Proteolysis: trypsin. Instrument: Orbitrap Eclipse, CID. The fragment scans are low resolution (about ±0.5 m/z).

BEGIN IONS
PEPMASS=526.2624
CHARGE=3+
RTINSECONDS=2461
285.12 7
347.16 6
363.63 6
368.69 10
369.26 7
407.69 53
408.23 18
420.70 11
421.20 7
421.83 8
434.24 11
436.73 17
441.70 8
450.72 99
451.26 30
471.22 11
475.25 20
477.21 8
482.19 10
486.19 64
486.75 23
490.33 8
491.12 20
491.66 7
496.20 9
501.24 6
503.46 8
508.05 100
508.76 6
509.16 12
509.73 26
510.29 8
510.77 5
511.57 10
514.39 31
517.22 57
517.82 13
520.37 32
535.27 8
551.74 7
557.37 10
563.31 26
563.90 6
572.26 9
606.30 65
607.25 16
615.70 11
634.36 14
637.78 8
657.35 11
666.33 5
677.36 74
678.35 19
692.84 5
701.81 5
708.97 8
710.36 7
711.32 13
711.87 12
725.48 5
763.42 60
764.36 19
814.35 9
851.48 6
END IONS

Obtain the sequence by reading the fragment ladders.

At charge 3+, a precursor m/z of 526.2624 gives a neutral mass of 1575.765 Da.

y series | from C-terminus | start H2O + H+ (19.018):
y 347.16: +328.14 = a gap of unknown composition
y 475.25: +128.09 = Q
y 606.30: +131.05 = M
y 677.36: +71.06 = A
y 814.35: +136.99 = H
The whole peptide (MH+) lies 762.42 above the last y ion, matching a gap of unknown composition

The b series goes from the N-terminus, and its starting value is a proton (1.007):
b1 434.24: +433.23 = E with the terminal +304.21
b2 563.31: +129.07 = E
b3 634.36: +71.05 = A
b4 763.42: +129.06 = E

So far the sequence reads [TMTpro]-EEAEHAMQ<gap 328.14>, with masses in place of the unread parts.

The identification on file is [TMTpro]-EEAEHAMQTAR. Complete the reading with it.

TAR accounts for the 328.14 gap (calc. 328.186).
Whole peptide: calculated 1575.764 Da, measured 1575.765.

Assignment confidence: 99%
Annotated peaks:
m/z 347.16: y3
m/z 475.25: y4
m/z 606.30: y5
m/z 677.36: y6
m/z 814.35: y7
m/z 407.69: y7(2+)
m/z 508.05: y9(2+)
m/z 572.26: y10(2+)
m/z 434.24: b1
m/z 563.31: b2
m/z 634.36: b3
m/z 763.42: b4
m/z 450.72: b5(2+)
m/z 486.19: b6(2+)
m/z 551.74: b7(2+)
m/z 615.70: b8(2+)
m/z 666.33: b9(2+)
m/z 701.81: b10(2+)
m/z 657.35: b9-H2O(2+)
m/z 535.27: a2
m/z 520.37: prec-H2O(3+)
m/z 607.25: y5 13C
m/z 678.35: y6 13C
m/z 764.36: b4 13C